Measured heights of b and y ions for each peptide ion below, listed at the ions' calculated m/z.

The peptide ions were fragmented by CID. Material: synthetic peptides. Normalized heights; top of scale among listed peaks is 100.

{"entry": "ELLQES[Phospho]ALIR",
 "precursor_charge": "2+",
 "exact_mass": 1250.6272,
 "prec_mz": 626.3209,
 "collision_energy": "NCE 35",
 "peak_list": [[175.119,1,"y1"],[243.134,52,"b2"],[288.203,89,"y2"],[320.165,6,"y5^2+"],[356.218,22,"b3"],[384.686,13,"y6^2+"],[401.287,48,"y3"],[448.716,86,"y7^2+"],[472.324,27,"y4"],[484.277,22,"b4"],[505.258,91,"y8^2+"],[561.800,67,"y9^2+"],[613.319,32,"b5"],[639.323,68,"y5"],[768.365,100,"y6"],[780.318,4,"b6"],[851.355,5,"b7"],[896.424,22,"y7"],[964.439,55,"b8"],[1009.508,63,"y8"],[1077.523,23,"b9"],[1122.592,7,"y9"]]}

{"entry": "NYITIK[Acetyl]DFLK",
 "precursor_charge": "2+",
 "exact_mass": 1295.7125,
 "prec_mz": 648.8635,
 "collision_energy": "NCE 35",
 "peak_list": [[260.197,1,"y2"],[278.114,22,"b2"],[391.198,55,"b3"],[403.245,1,"y6^2+"],[407.265,5,"y3"],[453.768,2,"y7^2+"],[492.245,13,"b4"],[510.310,3,"y8^2+"],[522.292,18,"y4"],[575.811,1,"b9^2+"],[591.842,6,"y9^2+"],[605.329,7,"b5"],[692.398,31,"y5"],[775.435,8,"b6"],[805.482,20,"y6"],[890.462,4,"b7"],[906.529,100,"y7"],[1019.614,68,"y8"],[1037.530,3,"b8"],[1150.614,13,"b9"]]}

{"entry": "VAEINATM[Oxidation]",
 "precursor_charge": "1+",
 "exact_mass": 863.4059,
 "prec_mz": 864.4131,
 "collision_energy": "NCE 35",
 "peak_list": [[267.101,13,"y2"],[300.155,7,"b3"],[338.138,8,"y3"],[413.239,11,"b4"],[452.181,66,"y4"],[527.282,35,"b5"],[565.265,44,"y5"],[598.320,96,"b6"],[694.308,28,"y6"],[699.367,100,"b7"],[765.345,6,"y7"]]}

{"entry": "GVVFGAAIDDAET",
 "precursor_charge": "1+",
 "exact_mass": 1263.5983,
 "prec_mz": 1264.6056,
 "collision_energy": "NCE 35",
 "peak_list": [[531.293,2,"b6"],[550.199,1,"y5"],[602.330,4,"b7"],[715.414,20,"b8"],[830.441,17,"b9"],[945.468,22,"b10"],[1009.447,3,"y10"],[1016.505,42,"b11"],[1145.547,100,"b12"],[1207.584,1,"y12"]]}

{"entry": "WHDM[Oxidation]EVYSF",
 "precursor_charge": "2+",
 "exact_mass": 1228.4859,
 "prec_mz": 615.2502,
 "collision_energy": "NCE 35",
 "peak_list": [[253.118,58,"y2"],[293.608,3,"b4^2+"],[324.146,3,"b2"],[416.182,41,"y3"],[439.172,2,"b3"],[489.195,12,"b7^2+"],[515.250,9,"y4"],[522.211,2,"y8^2+"],[532.711,93,"b8^2+"],[586.208,9,"b4"],[715.250,4,"b5"],[791.328,1,"y6"],[814.319,83,"b6"],[906.355,1,"y7"],[977.382,100,"b7"],[1064.414,28,"b8"]]}

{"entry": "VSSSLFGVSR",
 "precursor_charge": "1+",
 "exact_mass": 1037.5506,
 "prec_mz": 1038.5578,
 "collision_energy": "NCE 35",
 "peak_list": [[361.219,15,"y3"],[418.241,41,"y4"],[474.256,34,"b5"],[565.309,65,"y5"],[621.324,16,"b6"],[678.393,100,"y6"],[765.425,87,"y7"],[777.414,46,"b8"],[852.457,81,"y8"],[864.446,7,"b9"],[939.489,18,"y9"]]}